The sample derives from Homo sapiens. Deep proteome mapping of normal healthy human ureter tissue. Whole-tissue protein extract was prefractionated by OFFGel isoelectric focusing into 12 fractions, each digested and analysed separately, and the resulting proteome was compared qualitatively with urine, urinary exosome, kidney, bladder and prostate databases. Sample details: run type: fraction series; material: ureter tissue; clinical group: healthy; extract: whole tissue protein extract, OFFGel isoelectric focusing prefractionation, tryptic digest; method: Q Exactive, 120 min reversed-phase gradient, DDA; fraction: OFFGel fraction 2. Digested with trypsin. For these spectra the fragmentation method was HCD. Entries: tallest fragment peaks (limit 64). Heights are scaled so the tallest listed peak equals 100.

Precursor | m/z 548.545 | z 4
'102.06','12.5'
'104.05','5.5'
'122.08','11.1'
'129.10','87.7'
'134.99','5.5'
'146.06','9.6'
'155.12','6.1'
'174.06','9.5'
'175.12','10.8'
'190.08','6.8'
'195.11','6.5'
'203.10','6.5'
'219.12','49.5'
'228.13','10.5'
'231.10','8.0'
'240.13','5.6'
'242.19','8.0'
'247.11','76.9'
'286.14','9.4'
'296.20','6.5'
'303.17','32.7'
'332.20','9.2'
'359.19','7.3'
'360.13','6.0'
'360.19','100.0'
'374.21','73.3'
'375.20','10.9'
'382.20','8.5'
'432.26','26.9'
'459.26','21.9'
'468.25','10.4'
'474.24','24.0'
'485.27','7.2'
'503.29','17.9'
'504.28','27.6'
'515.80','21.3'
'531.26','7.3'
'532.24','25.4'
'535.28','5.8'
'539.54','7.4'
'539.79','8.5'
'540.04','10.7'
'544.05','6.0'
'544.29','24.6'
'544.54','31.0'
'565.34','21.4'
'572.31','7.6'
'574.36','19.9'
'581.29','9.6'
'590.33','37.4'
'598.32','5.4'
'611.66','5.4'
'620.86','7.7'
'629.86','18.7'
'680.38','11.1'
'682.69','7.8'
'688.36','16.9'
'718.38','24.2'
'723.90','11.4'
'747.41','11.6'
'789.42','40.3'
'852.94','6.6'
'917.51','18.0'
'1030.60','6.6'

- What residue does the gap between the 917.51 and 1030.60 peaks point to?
  The residue mass of leucine or isoleucine (L/I) is 113.08, which matches the gap of 113.09.

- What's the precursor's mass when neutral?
  From (m/z − 1.00728) × 4 we get 2190.151 Da.

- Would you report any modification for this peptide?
  None to report.

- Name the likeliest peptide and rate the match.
  KTEKEESTEVLKAQSAGTVR (confidence 99%)

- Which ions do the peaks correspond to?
  175.12: y1, 432.26: y4, 503.29: y5, 590.33: y6, 718.38: y7, 789.42: y8, 917.51: y9, 459.26: y9(2+), 1030.60: y10, 515.80: y10(2+), 565.34: y11(2+), 629.86: y12(2+), 680.38: y13(2+), 723.90: y14(2+), 852.94: y16(2+), 611.66: y17(3+), 688.36: y19(3+), 359.19: b3, 581.29: b10(2+), 572.31: y6-H2O, 620.86: y12-H2O(2+), 598.32: b5-H2O, 544.05: precursor-H2O(4+), 544.29: precursor-NH3(4+), 102.06: E immonium, 544.54: precursor-NH3(4+) M+1

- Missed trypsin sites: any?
  Cleavage was missed after K1, K4 and K12, for a total of 3.